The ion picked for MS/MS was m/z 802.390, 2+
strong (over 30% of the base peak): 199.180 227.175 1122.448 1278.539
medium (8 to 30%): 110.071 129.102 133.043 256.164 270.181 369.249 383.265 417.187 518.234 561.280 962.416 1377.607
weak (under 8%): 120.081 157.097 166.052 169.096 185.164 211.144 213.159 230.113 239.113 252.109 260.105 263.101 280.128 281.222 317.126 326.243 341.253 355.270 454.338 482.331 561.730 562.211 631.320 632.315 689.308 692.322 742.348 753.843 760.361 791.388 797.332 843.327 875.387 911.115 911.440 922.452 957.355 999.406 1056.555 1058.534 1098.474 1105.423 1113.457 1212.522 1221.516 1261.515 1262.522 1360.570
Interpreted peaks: 280.128 y2 | 417.187 y3 | 518.234 y4 | 631.320 y5 | 760.361 y6 | 875.387 y7 | 962.416 y8 | 1122.448 y9 | 561.730 y9^2 | 1221.516 y10 | 1278.539 y11 | 1377.607 y12 | 689.308 y12^2 | 227.175 b2 | 326.243 b3 | 383.265 b4 | 482.331 b5 | 263.101 y2-NH3 | 742.348 y6-H2O | 1105.423 y9-NH3 | 1261.515 y11-NH3 | 1360.570 y12-NH3 | 199.180 a2 | 355.270 a4 | 454.338 a5 | 129.102 int. VG-CO | 157.097 int. VG | 185.164 int. IV-CO | 213.159 int. IV | 239.113 int. TH | 252.109 int. HN | 256.164 int. VGV | 260.105 int. VC(+57.02) | 270.181 int. IVG | 317.126 int. GVC(+57.02) | 369.249 int. IVGV | 110.071 immonium H | 120.081 immonium F | 133.043 immonium C(cam) | 1262.522 y11-NH3 13C
Likeliest peptide: LIVGVC(+57.02)SDELTHNF
Confidence in the match: almost certain
Alternative assignments: nothing close
Matched intensity: 85% | Bonds covered: 11 of 13 | Source protein: Choline-phosphate cytidylyltransferase A (PCYT1A, P49585) | Residues: 108-121 | Order not shown by the fragments: N13-F14

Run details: The biological source of the sample is Homo sapiens. Sarkosyl-insoluble filaments were extracted from cortex of individuals with FTLD-TDP Type C and analysed by chymotryptic peptide mass spectrometry. The aim was to identify the proteins that make up the filaments, including ANXA11 together with TDP-43. Runs are STAGE-tip peptide fractions from two individuals. Recorded for this sample: material: prefrontal cortex, sarkosyl-insoluble filament extract; clinical group: FTLD-TDP type C; extract: sarkosyl-insoluble, chymotrypsin digest; fraction: 5. Digestion of the proteins employed chymotrypsin. Fragmentation by HCD; spectra measured on Q Exactive Plus.